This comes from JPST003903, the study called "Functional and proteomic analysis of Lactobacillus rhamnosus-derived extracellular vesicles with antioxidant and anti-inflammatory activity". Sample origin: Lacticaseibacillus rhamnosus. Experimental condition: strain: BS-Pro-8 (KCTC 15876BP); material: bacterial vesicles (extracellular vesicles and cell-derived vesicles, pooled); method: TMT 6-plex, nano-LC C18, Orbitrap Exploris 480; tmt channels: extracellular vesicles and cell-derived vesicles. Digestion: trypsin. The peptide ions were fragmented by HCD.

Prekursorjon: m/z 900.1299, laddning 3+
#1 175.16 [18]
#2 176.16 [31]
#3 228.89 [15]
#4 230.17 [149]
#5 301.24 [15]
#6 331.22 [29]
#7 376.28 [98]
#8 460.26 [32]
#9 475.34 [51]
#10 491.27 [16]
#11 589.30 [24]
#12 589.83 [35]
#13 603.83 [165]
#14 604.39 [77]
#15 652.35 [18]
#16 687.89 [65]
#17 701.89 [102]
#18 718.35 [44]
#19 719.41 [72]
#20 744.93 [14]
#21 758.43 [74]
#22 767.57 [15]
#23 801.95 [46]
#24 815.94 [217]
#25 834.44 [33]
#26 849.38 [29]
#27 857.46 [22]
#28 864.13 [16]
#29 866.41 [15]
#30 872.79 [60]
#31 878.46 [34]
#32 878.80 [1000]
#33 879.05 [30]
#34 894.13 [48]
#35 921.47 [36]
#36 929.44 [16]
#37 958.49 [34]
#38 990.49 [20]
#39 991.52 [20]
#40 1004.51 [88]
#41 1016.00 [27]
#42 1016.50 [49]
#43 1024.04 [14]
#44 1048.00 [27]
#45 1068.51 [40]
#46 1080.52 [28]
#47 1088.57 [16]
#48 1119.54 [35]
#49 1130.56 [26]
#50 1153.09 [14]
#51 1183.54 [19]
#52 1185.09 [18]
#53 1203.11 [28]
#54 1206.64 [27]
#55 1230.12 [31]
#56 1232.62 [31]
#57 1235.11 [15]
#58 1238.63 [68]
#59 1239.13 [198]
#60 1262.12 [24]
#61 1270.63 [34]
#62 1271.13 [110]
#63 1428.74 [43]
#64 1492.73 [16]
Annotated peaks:
y1 +K(tmt): 376.28
y2 +V: 475.34
y3 +E: 604.39
y4 +D: 719.41
y5 +D: 834.44
y6 +S: 921.47
y7 +M(ox): 1068.51
y8 +D: 1183.54
y11 +PVL: 1492.73
b1 +(tmt)-T: 331.22
b2 +E: 460.26
b3 +E: 589.30
b4 +E: 718.35
b5 +M: 849.38
b6 +K(tmt): 1206.64
b6(2+): 603.83
b7(2+) +P: 652.35
b8(2+) +V: 701.89
b9(2+) +L: 758.43
b10(2+) +D: 815.94
b13(2+) +M(ox)SD: 990.49
b14(2+) +D: 1048.00
y7-CH4SO: 1004.51
y8-CH4SO: 1119.54
y9-CH4SO: 1232.62
y11-CH4SO: 1428.74
precursor-CH4SO(3+): 878.80
precursor-H2O(3+): 894.13
intact tag: 230.17
ID: (tmt)-TEEEMK(tmt)PVLDM(ox)SDDEVK(tmt) (very high)
Modifications: a TMT 6/10/11-plex tag on the N-terminus, a TMT 6/10/11-plex tag on K6, oxidation on M11 and a TMT 6/10/11-plex tag on K17
Molecular formula: C106[13C]12H195N22[15N]3O41S2
Calculated monoisotopic mass: 2697.3697 Da
Error: -0.7 ppm
Explained intensity: 68%
Backbone bonds with an ion: 16 of 16
Organism: Lacticaseibacillus rhamnosus
Order taken from the database: none